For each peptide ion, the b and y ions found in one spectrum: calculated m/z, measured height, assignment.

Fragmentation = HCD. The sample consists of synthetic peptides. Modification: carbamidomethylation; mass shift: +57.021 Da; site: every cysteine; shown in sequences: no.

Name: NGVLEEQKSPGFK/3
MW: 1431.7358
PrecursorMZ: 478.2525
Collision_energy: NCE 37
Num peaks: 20
147.113 36 y1
172.072 39 b2
224.631 4 y4²⁺
271.140 21 b3
294.181 20 y2
332.195 2 y6²⁺
351.203 14 y3
396.224 4 y7²⁺
448.255 100 y4
460.745 8 y8²⁺
525.267 25 y9²⁺
535.287 59 y5
581.809 40 y10²⁺
631.343 2 y11²⁺
659.854 2 y12²⁺
663.382 26 y6
791.441 12 y7
920.484 20 y8
1049.526 10 y9
1162.610 2 y10

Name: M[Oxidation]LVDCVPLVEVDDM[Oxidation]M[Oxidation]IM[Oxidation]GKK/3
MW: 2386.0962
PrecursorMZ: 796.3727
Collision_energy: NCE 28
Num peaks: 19
147.113 8 y1
261.127 70 b2
332.229 4 y3
360.195 63 b3
475.222 5 b4
479.265 6 y4
672.796 5 y11²⁺
722.330 7 y12²⁺
827.398 100 y14²⁺
876.933 15 y15²⁺
886.419 5 y7
944.458 5 b8
956.948 15 y16²⁺
1014.461 46 y17²⁺
1063.996 41 y18²⁺
1116.473 8 y9
1215.542 6 y10
1344.584 18 y11
1653.790 8 y14

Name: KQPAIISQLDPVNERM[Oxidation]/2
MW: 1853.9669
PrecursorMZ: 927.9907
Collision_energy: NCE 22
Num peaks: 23
257.161 15 b2
322.154 7 y2
425.251 5 b4
451.197 2 y3
538.335 18 b5
565.240 8 y4
651.419 17 b6
738.451 4 b7
761.361 100 y6
799.914 64 y14²⁺
845.468 9 b15²⁺
863.943 23 y15²⁺
866.509 6 b8
876.388 19 y7
979.594 9 b9
989.472 12 y8
1094.620 61 b10
1117.531 5 y9
1204.563 21 y10
1290.742 3 b12
1317.647 15 y11
1430.731 3 y12
1598.821 23 y14

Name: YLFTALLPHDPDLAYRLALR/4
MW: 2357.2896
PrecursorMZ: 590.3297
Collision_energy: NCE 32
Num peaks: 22
175.119 4 y1
277.155 17 b2
424.223 1 b3
480.597 8 y12³⁺
488.309 13 y8²⁺
512.948 28 y13³⁺
550.642 5 y14³⁺
588.337 2 y15³⁺
594.348 41 y10²⁺
612.016 5 y16³⁺
645.699 4 y17³⁺
651.862 8 y11²⁺
694.721 8 y18³⁺
720.391 5 y12²⁺
732.416 1 y19³⁺
768.918 100 y13²⁺
825.460 13 y14²⁺
882.002 6 y15²⁺
917.520 4 y16²⁺
968.044 2 y17²⁺
975.610 2 y8
1187.690 3 y10

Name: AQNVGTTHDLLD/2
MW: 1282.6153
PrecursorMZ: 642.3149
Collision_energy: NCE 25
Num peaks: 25
134.045 4 y1
200.103 83 b2
247.129 34 y2
314.146 53 b3
360.213 1 y3
413.214 36 b4
462.712 7 b9²⁺
470.236 3 b5
485.746 1 y9²⁺
519.254 30 b10²⁺
542.767 4 y10²⁺
571.283 2 b6
575.796 32 b11²⁺
606.796 7 y11²⁺
612.299 9 y5
672.331 1 b7
713.346 10 y6
809.390 3 b8
814.394 9 y7
871.416 100 y8
924.417 7 b9
970.484 24 y9
1037.501 50 b10
1084.527 77 y10
1150.585 4 b11